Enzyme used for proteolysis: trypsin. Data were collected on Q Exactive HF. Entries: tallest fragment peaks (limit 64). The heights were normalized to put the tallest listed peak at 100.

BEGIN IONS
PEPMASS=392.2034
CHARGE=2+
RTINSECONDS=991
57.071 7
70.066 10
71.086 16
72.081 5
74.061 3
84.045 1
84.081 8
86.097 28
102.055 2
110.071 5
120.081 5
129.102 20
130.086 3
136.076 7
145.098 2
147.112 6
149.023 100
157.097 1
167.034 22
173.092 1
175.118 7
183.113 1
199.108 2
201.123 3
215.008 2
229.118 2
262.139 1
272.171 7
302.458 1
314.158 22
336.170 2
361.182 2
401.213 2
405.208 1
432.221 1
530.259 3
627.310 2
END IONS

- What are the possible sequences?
  1) GVPEEPR | 99%

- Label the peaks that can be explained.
  70.066  imm P
72.081  imm V
84.045  imm E-H2O
102.055  imm E
129.102  a2
157.097  b2
175.118  y1
272.171  y2
314.158  y5^2
401.213  y3
530.259  y4
627.310  y5

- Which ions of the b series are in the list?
  b2.

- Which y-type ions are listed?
  y1, y2, y3, y4 and y5.